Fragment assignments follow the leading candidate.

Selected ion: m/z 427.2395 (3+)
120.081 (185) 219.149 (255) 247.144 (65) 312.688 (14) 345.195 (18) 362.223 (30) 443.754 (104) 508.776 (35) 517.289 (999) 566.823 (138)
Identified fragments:
120.081: immonium F
219.149: a(2)
247.144: b(2)
312.688: y(5)^2
345.195: y(8)^3
362.223: y(6)^2
443.754: y(7)^2
508.776: y(8)-NH3^2
517.289: y(8)^2
566.823: y(9)^2
ID: FVFYVHRVGR 99%
Modifications: none; Theoretical neutral mass: 1278.6986 Da; Error: -1.5 ppm; Observed mass: 1278.697 Da; Order taken from the database: H6-R10

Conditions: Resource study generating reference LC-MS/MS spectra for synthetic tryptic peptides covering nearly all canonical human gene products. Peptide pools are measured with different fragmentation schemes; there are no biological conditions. The data were collected using HCD fragmentation. The sample consists of synthetic peptides.